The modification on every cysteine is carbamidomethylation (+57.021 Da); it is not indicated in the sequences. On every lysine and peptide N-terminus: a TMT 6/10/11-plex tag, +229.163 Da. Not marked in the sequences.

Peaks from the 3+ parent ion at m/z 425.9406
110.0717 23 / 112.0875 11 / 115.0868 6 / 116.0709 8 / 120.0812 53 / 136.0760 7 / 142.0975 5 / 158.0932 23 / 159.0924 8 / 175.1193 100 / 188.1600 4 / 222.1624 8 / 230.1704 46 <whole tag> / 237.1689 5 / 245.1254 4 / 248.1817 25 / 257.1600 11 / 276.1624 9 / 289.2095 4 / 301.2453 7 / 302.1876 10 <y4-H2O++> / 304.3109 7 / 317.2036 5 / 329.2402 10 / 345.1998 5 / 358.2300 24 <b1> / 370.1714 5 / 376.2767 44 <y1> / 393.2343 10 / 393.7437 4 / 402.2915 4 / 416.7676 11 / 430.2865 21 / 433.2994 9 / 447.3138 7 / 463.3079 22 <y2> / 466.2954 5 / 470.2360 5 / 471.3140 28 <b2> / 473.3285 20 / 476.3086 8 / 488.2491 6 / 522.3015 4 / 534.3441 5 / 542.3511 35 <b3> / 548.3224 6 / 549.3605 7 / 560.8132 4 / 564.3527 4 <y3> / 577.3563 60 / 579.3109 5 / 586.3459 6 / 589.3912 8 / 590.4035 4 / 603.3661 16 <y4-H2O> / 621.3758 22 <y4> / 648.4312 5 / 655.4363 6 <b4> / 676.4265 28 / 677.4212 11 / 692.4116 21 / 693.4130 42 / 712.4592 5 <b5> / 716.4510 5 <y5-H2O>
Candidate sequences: {"QIALGTSK": "almost certain, 99%"}
Modifications: only the fixed ones; Molecular formula: C51[13C]8H104N12[15N]2O16; Mass error: +2.8 ppm; Intensity explained: 28%; Cleavages seen: 7 of 7; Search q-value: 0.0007; Organism: Rattus norvegicus; Order not shown by the fragments: none

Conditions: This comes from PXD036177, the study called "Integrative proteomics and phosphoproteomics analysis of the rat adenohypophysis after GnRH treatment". The sample material stems from Rattus norvegicus. Proteolysis was carried out with trypsin. The fragmentation method was HCD, and the measurements were made on Q Exactive HF.